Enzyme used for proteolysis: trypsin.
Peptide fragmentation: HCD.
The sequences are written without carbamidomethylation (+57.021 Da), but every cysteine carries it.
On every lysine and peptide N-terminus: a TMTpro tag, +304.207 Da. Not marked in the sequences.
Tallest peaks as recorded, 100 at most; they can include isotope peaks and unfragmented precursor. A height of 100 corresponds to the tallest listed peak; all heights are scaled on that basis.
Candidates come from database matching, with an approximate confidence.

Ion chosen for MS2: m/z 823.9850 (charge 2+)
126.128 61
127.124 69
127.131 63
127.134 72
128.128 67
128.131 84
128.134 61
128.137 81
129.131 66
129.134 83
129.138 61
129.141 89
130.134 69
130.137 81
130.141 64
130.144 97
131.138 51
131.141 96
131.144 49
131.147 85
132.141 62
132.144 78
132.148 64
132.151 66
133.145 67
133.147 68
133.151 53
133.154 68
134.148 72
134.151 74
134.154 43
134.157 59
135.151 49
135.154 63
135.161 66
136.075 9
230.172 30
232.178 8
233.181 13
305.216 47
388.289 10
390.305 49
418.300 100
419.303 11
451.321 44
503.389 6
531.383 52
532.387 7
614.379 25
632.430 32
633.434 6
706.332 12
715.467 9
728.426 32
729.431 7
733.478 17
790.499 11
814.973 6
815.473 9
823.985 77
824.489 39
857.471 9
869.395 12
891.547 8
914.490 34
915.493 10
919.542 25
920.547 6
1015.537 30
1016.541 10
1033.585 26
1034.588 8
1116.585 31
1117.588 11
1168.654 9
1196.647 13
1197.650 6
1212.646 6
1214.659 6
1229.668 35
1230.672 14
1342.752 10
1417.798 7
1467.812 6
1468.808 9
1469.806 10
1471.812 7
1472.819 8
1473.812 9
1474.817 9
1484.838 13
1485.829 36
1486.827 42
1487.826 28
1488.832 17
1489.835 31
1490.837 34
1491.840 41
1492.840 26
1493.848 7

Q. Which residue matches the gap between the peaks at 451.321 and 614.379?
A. Peak-to-peak difference 163.058; matches tyrosine (Y), residue mass 163.063.

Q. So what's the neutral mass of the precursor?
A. Computed: 1645.955 Da. Method: (m/z − 1.00728) × 2.

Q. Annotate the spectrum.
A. 451.321: y1 +K; 614.379: y2 +Y; 728.426: y3 +N; 857.471: y4 +E; 914.490: y5 +G; 1015.537: y6 +T; 1116.585: y7 +T; 1229.668: y8 +L; 418.300: b1 +I; 531.383: b2 +L; 632.430: b3 +T; 733.478: b4 +T; 790.499: b5 +G; 919.542: b6 +E; 1033.585: b7 +N; 1196.647: b8 +Y; 1212.646: y8-NH3; 715.467: b4-H2O; 390.305: a1; 503.389: a2; 891.547: a6; 1168.654: a8; 814.973: p-H2O 2+; 815.473: p-NH3 2+; 823.985: p 2+; 136.075: immonium Y; 305.216: intact tag; 126.128: reporter; 127.124: reporter; 127.131: reporter; 127.134: reporter; 128.128: reporter; 128.131: reporter; 128.134: reporter; 128.137: reporter; 129.131: reporter; 129.134: reporter; 129.138: reporter; 129.141: reporter; 130.134: reporter; 130.137: reporter; 130.141: reporter; 130.144: reporter; 131.138: reporter; 131.141: reporter; 131.144: reporter; 131.147: reporter; 132.141: reporter; 132.144: reporter; 132.148: reporter; 132.151: reporter; 133.145: reporter; 133.147: reporter; 133.151: reporter; 133.154: reporter; 134.148: reporter; 134.151: reporter; 134.154: reporter; 134.157: reporter; 135.151: reporter; 135.154: reporter; 135.161: reporter; 419.303: b1 iso1; 532.387: b2 iso1; 633.434: b3 iso1; 729.431: y3 iso1; 824.489: p 2+ iso1; 915.493: y5 iso1; 920.547: b6 iso1; 1016.541: y6 iso1; 1034.588: b7 iso1; 1117.588: y7 iso1; 1197.650: b8 iso1; 1230.672: y8 iso1

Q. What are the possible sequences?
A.
1. ILTTGENYK - confident

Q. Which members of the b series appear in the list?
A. b1, b2, b3, b4, b5, b6, b7 and b8.

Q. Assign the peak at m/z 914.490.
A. Identity of m/z 914.490: y5 - the last 5 residues (GENYK), charge 1+.